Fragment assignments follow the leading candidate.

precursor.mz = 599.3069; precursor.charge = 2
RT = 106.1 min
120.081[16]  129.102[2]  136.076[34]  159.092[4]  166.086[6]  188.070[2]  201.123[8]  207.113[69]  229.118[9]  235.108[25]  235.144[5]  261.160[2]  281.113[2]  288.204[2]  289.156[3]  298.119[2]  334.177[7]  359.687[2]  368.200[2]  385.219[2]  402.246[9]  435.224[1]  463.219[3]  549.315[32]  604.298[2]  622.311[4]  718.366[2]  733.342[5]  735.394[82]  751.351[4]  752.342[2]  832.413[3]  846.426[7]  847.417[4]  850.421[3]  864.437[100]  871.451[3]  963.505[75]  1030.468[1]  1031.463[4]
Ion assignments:
288.204,y2 +RL
402.246,y3 +N
549.315,y4 +F
735.394,y5 +W
368.200,y5++
864.437,y6 +E
963.505,y7 +V
235.108,b2 +AY
334.177,b3 +V
463.219,b4 +E
385.219,y3-NH3
718.366,y5-NH3
359.687,y5-NH3++
846.426,y6-H2O
847.417,y6-NH3
207.113,a2
435.224,a4
201.123,VE-CO internal
229.118,VE internal
604.298,WFNR internal
120.081,immonium F
136.076,immonium Y
159.092,immonium W
Assignment: AYVEWFNRL
ID confidence: confident
Also possible: none
PTMs: none
Formula: C58H80N14O14
Theoretical neutral mass: 1196.5978 Da
Intensity explained: 91%
Bond coverage: 6 of 8
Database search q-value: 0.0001
Source protein: Ras-GEF domain-containing family member 1B (RASGEF1B, Q0VAM2)
Neutral mass: 1196.599 Da
Residues the ladder does not order: A1-Y2, R8-L9

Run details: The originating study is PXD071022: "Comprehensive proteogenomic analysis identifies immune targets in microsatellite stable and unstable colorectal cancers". The specimen is from Homo sapiens. The sample: material: primary tumor tissue (sigmoid colon); clinical group: colon adenocarcinoma; extract: HLA class I peptides (W6/32 immunoprecipitation). Note that the peptides were measured with no protease digestion. Data acquired on Orbitrap Ascend.